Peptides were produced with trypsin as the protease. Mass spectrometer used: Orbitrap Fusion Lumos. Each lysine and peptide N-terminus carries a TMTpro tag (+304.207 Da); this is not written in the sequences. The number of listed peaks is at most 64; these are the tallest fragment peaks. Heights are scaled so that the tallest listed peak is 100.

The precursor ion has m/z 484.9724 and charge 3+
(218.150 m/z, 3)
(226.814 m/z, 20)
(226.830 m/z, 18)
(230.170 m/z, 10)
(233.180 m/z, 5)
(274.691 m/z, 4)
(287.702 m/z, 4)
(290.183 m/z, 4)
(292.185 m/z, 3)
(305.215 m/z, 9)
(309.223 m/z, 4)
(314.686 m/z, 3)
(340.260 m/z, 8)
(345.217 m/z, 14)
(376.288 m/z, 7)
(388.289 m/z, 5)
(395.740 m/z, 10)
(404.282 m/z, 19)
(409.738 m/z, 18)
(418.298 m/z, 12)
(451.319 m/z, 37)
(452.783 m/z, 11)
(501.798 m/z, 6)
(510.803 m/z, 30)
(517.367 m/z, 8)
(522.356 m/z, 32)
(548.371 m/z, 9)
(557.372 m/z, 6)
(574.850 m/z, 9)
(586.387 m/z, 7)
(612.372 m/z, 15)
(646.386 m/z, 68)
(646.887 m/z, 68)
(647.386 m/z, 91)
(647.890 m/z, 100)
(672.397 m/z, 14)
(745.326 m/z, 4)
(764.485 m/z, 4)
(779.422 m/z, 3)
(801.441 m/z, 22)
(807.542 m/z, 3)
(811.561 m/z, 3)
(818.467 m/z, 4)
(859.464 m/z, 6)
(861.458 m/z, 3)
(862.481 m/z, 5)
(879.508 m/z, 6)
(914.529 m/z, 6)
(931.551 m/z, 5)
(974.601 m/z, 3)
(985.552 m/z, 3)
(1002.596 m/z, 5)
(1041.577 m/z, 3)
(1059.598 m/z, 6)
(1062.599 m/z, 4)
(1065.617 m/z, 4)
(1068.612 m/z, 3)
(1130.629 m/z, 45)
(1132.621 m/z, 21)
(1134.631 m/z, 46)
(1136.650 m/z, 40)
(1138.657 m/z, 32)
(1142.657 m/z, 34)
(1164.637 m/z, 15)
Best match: LRDELAK (75%); IRDELAK (25%)
I/L variants: identical fragment masses.
Neutral mass: 1451.895 Da
Assigned peaks, taking the likeliest candidate:
* 287.702 = b2^2
* 305.215 = tag ion
* 345.217 = b3^2
* 409.738 = b4^2
* 418.298 = b1
* 451.319 = y1
* 501.798 = b6^2
* 522.356 = y2
* 557.372 = b2-17
* 672.397 = b3-17
* 764.485 = y4
* 801.441 = b4-17
* 818.467 = b4
* 862.481 = y5-17
* 879.508 = y5
* 914.529 = b5-17
* 931.551 = b5
* 1002.596 = b6